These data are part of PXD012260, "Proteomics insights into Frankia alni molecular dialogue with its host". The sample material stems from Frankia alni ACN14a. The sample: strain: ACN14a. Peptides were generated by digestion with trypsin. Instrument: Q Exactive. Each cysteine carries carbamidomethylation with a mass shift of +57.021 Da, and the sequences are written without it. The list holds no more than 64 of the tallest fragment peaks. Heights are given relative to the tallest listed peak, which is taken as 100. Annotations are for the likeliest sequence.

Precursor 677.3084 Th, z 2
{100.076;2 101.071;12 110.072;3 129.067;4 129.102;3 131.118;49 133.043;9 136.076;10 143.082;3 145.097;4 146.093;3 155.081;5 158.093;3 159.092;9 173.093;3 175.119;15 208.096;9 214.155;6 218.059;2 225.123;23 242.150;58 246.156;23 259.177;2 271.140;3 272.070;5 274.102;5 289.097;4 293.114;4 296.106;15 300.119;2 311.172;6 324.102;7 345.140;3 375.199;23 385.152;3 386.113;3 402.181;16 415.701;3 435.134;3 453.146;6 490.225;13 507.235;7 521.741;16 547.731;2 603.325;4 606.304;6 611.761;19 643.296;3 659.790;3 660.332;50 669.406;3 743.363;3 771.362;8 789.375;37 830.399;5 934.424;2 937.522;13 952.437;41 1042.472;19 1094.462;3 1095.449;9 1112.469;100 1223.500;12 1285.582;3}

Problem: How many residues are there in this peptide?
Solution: Number of residues: 11.

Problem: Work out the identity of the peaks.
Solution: y1 +R = 175.119; y2 +A = 246.156; y3 +E = 375.199; y4 +D = 490.225; y6 +GL = 660.332; y7 +E = 789.375; y8 +Y = 952.437; y9 +C = 1112.469; b2 +LQ = 242.150; b3 +C = 402.181; y1-NH3 = 158.093; y7-H2O = 771.362; y8-H2O = 934.424; y9-H2O = 1094.462; y9-NH3 = 1095.449; y9-H2O^2 = 547.731; y10-NH3 = 1223.500; y10-H2O^2 = 611.761; b2-NH3 = 225.123; b3-NH3 = 385.152; a2 = 214.155; int(QC) = 289.097; int(YE) = 293.114; int(CY-CO) = 296.106; int(CY) = 324.102; int(CYE-H2O) = 435.134; int(CYE) = 453.146; imm. Q = 101.071; imm. C(cam) = 133.043; imm. Y = 136.076

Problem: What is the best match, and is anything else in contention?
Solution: LQCYEGLDEAR
Confidence in the match: 99%
Probable co-eluting peptide: ATQGCGVAGWPDSHVTACR, charge 3, m/z 677.30; its peaks: b2 = 173.093; y4 = 507.235; y5 = 606.304; y6 = 743.363; y7 = 830.399; y9 = 1042.472; y11 = 1285.582